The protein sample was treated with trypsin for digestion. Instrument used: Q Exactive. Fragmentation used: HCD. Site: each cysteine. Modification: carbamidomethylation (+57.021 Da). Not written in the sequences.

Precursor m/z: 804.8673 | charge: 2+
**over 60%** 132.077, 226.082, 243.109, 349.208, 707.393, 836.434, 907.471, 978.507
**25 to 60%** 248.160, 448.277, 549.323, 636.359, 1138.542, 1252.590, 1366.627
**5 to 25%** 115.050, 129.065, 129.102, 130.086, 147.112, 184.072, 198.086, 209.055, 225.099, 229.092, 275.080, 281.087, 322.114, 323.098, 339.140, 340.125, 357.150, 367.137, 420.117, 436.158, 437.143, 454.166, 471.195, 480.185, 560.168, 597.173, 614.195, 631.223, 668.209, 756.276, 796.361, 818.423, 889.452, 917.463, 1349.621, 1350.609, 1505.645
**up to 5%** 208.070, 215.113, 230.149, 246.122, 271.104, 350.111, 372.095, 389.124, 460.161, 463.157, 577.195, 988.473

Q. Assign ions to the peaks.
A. 129.102 [y1-H2O] | 130.086 [y1-NH3] | 147.112 [y1] | 215.113 [a2] | 225.099 [b2-H2O] | 226.082 [b2-NH3] | 229.092 [internal NN] | 230.149 [y2-H2O] | 243.109 [b2] | 248.160 [y2] | 275.080 [internal NC] | 339.140 [b3-H2O] | 340.125 [b3-NH3] | 349.208 [y3] | 357.150 [b3] | 389.124 [internal NNC] | 448.277 [y4] | 454.166 [b4-NH3] | 460.161 [internal NNCA] | 471.195 [b4] | 549.323 [y5] | 614.195 [b5-NH3] | 631.223 [b5] | 636.359 [y6] | 707.393 [y7] | 756.276 [b7-NH3] | 796.361 [precursor-NH3++] | 818.423 [y8-H2O] | 836.434 [y8] | 889.452 [y9-H2O] | 907.471 [y9] | 978.507 [y10] | 1138.542 [y11] | 1252.590 [y12] | 1366.627 [y13]

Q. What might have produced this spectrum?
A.
- NQNNCAAEASTVTTK (near certain)

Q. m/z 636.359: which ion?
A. The peak at m/z 636.359 is y6: the last 6 residues (STVTTK), charge 1+.

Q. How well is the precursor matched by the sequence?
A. Calculated m/z: 804.8678; error: -0.6 ppm.

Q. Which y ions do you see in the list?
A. y1, y2, y3, y4, y5, y6, y7, y8, y9, y10, y11, y12 and y13.